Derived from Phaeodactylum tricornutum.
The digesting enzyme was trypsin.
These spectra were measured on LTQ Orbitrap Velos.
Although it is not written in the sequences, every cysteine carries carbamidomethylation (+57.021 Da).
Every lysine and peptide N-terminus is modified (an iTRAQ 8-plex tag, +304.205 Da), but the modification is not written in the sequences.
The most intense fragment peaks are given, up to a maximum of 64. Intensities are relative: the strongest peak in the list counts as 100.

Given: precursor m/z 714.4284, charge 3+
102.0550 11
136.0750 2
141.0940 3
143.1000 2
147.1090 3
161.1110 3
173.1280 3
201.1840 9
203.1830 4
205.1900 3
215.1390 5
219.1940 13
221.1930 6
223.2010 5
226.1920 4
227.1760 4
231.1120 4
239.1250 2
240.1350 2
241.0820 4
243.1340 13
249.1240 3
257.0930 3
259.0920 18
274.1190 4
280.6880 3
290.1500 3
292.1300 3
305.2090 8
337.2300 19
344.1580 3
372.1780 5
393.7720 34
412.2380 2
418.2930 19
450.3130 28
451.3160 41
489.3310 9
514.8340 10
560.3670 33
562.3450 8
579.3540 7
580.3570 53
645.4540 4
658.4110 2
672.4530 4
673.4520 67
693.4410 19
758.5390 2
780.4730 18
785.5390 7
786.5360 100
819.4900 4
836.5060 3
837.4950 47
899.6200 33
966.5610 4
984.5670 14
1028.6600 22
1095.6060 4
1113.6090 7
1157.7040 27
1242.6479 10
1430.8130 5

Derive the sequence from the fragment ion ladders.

Precursor m/z = 714.4284, charge = 3+, neutral mass = 2140.263 Da.

The y series goes from the C-terminus, and its starting value is water plus a proton (19.018):
y1 451.3160: +432.2982 = K(+304.21)
y2 580.3570: +129.0410 = E
y3 693.4410: +113.0840 = L/I
y4 780.4730: +87.0320 = S
y5 837.4950: +57.0220 = G
y6 984.5670: +147.0720 = F
y7 1113.6090: +129.0420 = E
y8 1242.6479: +129.0389 = E
From the end of the y ladder to the whole peptide (MH+): 898.62 = unidentified residues

The b series goes from the N-terminus, and its starting value is a proton (1.007):
b1 418.2930: +417.2857 = L/I with the terminal +304.21
b2 489.3310: +71.0380 = A
b3 560.3670: +71.0360 = A
b4 673.4520: +113.0850 = L/I
b5 786.5360: +113.0840 = L/I
b6 899.6200: +113.0840 = L/I
b7 1028.6600: +129.0400 = E
b8 1157.7040: +129.0440 = E

Sequence matched: IAALLIEEFGSLEK (theoretical mass 2140.260 Da). These steps cannot tell L from I.

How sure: confident, 99%
Peaks accounted for:
786.5360 b5+
673.4520 b4+
580.3570 y2+
837.4950 y5+
451.3160 y1+
560.3670 b3+
899.6200 b6+
1157.7040 b8+
1028.6600 b7+
693.4410 y3+
418.2930 b1+
259.0920 internal EE
780.4730 y4+
984.5670 y6+
243.1340 internal IE
102.0550 imm E
1242.6479 y8+
489.3310 b2+
562.3450 y2-H2O+
305.2090 cleaved tag
1113.6090 y7+
372.1780 internal IEE
1430.8130 b11-H2O+
215.1390 internal IE-CO
819.4900 y5-H2O+
274.1190 internal FGS-H2O
241.0820 internal EE-H2O
645.4540 a4+
227.1760 internal LL
292.1300 internal FGS
758.5390 a5+